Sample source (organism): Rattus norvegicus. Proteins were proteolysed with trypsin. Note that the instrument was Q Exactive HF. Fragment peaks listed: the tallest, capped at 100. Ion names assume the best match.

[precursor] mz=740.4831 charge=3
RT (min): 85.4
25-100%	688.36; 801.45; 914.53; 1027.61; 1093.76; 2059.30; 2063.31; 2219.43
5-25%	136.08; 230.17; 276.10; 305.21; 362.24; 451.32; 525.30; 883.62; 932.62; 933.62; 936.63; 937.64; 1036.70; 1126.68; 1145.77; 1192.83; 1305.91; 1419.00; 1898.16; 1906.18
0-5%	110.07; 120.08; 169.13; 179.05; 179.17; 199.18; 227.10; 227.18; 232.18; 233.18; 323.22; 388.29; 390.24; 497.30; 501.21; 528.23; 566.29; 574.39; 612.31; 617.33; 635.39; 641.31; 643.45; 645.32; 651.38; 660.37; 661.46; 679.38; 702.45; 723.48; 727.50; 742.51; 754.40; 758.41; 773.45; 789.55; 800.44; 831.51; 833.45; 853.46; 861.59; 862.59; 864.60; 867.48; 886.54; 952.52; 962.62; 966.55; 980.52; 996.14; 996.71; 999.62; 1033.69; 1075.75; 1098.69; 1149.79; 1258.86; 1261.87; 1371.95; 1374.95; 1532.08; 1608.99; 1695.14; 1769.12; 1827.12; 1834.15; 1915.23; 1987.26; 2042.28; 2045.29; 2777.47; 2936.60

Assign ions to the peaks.
451.32,y1 +K(tmtpro)
883.62,y2 +K(tmtpro)
996.71,y3 +L
1093.76,y4 +P
1192.83,y5 +V
1305.91,y6 +I
1419.00,y7 +I
1532.08,y8 +I
1695.14,y9 +Y
362.24,b1 +(tmtpro)-G
525.30,b2 +Y
688.36,b3 +Y
801.45,b4 +I
914.53,b5 +I
1027.61,b6 +I
1126.68,b7 +V
1769.12,b10 +PLK(tmtpro)
1075.75,y4-H2O
497.30,a2
660.37,a3
773.45,a4
886.54,a5
999.62,a6
1098.69,a7
2219.43,p
199.18,int II-CO
227.18,int II
390.24,int YII
643.45,int PLK(tmtpro)
742.51,int VPLK(tmtpro)
136.08,Y immonium
305.21,tag ion

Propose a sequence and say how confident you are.
(tmtpro)-GYYIIIVPLK(tmtpro)K(tmtpro)
Estimated probability: 99%